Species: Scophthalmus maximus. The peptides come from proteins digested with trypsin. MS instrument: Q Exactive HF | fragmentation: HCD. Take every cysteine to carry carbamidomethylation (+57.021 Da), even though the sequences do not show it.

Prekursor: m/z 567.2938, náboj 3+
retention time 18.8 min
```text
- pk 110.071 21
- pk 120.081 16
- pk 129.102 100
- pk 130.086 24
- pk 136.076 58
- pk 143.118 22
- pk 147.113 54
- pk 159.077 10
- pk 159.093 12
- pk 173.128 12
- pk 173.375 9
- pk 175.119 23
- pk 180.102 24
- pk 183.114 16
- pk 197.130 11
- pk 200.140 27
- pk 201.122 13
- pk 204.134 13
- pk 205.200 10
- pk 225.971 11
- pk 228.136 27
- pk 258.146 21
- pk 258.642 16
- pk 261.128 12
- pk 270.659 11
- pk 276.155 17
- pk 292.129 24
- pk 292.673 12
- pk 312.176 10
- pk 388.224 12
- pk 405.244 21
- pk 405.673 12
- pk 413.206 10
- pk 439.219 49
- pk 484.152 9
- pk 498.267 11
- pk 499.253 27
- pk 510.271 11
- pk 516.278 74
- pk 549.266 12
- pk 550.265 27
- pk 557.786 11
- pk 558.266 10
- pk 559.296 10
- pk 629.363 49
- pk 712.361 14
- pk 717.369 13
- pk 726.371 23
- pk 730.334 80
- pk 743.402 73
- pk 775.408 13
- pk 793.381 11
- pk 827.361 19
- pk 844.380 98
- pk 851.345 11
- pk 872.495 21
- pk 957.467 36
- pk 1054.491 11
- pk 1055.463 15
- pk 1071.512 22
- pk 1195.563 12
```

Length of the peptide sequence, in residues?
A total of 14 residues.

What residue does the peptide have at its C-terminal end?
Lysine, written K.

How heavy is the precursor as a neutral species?
1698.860 Da, found by subtracting 1.00728 from the m/z and multiplying the difference by 3.

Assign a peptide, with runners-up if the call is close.
* KASTQLNLNYQYEK, very strong

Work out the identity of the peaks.
129.10 y(1)-H2O+; 130.09 y(1)-NH3+; 136.08 imm. Y; 147.11 y(1)+; 159.08 internal AS; 183.11 b(2)-NH3+; 200.14 b(2)+; 228.14 internal LN; 258.15 y(2)-H2O+; 258.64 b(5)++; 276.16 y(2)+; 292.13 internal YQ; 439.22 y(3)+; 498.27 b(5)-H2O+; 499.25 b(5)-NH3+; 516.28 b(5)+; 549.27 y(4)-H2O+; 629.36 b(6)+; 726.37 b(7)-NH3+; 730.33 y(5)+; 743.40 b(7)+; 827.36 y(6)-NH3+; 844.38 y(6)+; 957.47 y(7)+; 1054.49 y(8)-NH3+; 1071.51 y(8)+

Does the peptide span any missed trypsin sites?
Missed sites: 1, after K1.